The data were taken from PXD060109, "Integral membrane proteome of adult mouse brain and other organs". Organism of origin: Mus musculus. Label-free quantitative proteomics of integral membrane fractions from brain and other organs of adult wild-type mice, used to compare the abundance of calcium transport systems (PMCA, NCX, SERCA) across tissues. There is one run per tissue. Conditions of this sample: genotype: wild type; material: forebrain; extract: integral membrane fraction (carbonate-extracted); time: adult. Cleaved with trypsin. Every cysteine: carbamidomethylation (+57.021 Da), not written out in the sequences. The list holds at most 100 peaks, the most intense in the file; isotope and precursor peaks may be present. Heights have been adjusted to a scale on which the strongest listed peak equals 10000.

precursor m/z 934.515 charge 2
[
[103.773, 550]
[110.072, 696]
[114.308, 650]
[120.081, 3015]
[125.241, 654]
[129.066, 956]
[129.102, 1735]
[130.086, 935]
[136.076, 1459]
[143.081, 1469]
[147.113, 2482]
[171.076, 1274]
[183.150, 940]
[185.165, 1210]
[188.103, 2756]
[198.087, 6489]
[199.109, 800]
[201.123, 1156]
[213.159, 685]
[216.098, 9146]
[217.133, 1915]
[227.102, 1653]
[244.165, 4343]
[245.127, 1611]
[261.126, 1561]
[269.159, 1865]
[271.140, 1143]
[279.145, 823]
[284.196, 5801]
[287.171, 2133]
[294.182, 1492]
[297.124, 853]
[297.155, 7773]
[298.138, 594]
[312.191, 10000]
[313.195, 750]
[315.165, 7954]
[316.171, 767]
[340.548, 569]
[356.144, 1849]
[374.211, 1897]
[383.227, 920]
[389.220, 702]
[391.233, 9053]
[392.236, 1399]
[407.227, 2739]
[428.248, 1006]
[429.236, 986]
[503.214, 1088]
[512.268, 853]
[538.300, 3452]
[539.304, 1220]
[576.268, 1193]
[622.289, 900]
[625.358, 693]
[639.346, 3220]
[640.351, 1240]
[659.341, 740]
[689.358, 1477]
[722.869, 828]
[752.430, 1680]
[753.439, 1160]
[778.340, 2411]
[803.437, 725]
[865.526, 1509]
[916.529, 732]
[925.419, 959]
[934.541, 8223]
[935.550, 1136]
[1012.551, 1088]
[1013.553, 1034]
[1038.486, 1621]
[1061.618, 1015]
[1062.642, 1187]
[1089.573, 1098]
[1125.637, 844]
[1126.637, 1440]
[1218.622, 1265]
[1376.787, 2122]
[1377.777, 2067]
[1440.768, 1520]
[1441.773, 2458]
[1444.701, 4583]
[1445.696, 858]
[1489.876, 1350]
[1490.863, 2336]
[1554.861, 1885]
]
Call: NTVISDLLM[Oxidation]ILTFPFK
Confidence: very high
Monoisotopic mass: 1867.0165 Da
Species: Mus musculus
Order not shown by the fragments: N1-T2, S5-L7
Ions assigned: 120.081 [immonium F], 129.102 [y1-H2O], 130.086 [y1-NH3], 147.113 [y1], 185.165 [VI-CO internal], 188.103 [a2], 198.087 [b2-H2O], 201.123 [TV internal], 213.159 [VI internal], 216.098 [b2], 217.133 [FP-CO internal], 245.127 [FP internal], 261.126 [LM[Oxidation] internal], 287.171 [a3], 294.182 [y2], 297.155 [b3-H2O], 298.138 [b3-NH3], 315.165 [b3], 316.171 [b3 M+1], 374.211 [y3-NH3], 391.233 [y3], 392.236 [y3 M+1], 428.248 [b4], 429.236 [ISDL internal], 538.300 [y4], 539.304 [y4 M+1], 639.346 [y5], 640.351 [y5 M+1], 752.430 [y6], 753.439 [y6 M+1], 865.526 [y7], 1012.551 [y8], 1013.553 [y8 M+1], 1125.637 [y9], 1376.787 [y12-CH4SO], 1440.768 [y12], 1441.773 [y12 M+1]